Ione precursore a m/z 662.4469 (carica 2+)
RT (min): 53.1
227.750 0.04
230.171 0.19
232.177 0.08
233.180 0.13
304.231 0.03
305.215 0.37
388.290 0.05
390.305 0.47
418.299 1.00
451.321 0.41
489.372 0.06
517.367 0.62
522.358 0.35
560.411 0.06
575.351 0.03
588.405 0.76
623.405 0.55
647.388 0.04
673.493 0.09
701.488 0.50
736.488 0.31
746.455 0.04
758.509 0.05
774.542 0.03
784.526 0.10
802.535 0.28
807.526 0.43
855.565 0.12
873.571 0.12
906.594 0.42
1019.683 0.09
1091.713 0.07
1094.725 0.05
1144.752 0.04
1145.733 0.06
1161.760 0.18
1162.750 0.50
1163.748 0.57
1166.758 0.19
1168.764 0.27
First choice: [+304.2071]-IVALTAK[+304.2071] (firm, 99%)
Modifications: a TMTpro tag on the N-terminus and a TMTpro tag on K7
Calculated mass: 1322.8783 Da
Precursor error: +0.7 ppm
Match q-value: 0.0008
Source protein: Homologous-pairing protein 2 homolog (PSMC3IP, Q9P2W1)
Location: 93-99
Protein's organism: Homo sapiens
Measured neutral mass: 1322.879 Da
Ions assigned:
227.750 0.04 unassigned
230.171 0.19 unassigned
232.177 0.08 unassigned
233.180 0.13 unassigned
304.231 0.03 unassigned
305.215 0.37 cleaved tag
388.290 0.05 unassigned
390.305 0.47 a1
418.299 1.00 b1
451.321 0.41 y1
489.372 0.06 a2
517.367 0.62 b2
522.358 0.35 y2
560.411 0.06 a3
575.351 0.03 unassigned
588.405 0.76 b3
623.405 0.55 y3
647.388 0.04 unassigned
673.493 0.09 a4
701.488 0.50 b4
736.488 0.31 y4
746.455 0.04 unassigned
758.509 0.05 unassigned
774.542 0.03 a5
784.526 0.10 b5-H2O
802.535 0.28 b5
807.526 0.43 y5
855.565 0.12 b6-H2O
873.571 0.12 b6
906.594 0.42 y6
1019.683 0.09 unassigned
1091.713 0.07 unassigned
1094.725 0.05 unassigned
1144.752 0.04 unassigned
1145.733 0.06 unassigned
1161.760 0.18 unassigned
1162.750 0.50 unassigned
1163.748 0.57 unassigned
1166.758 0.19 unassigned
1168.764 0.27 unassigned

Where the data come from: Source organism: Homo sapiens. Sample details: material: cells. Protease for the digest: trypsin. How were the ions fragmented? By HCD.